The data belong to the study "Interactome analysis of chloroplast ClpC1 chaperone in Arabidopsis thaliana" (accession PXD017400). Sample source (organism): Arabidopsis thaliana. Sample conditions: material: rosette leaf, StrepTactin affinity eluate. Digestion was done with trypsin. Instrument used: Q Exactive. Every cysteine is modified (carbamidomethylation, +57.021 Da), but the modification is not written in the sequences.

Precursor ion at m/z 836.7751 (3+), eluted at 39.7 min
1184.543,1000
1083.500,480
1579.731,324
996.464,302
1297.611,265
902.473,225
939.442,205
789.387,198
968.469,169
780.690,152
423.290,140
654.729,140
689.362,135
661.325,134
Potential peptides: {"AAVNAAYAGIPVIITSGYSAENIDK": "strong, 90%"}
Molecular formula: C112H178N28O37 | Error: +5.1 ppm | Explained intensity: 66% | Order not shown by the fragments: A1-Y7, A8-G9, P11-I14, Y18-K25
Explained peaks:
661.325 b7
789.387 b9
902.473 b10
939.442 y8
996.464 y9
1083.500 y10
1184.543 y11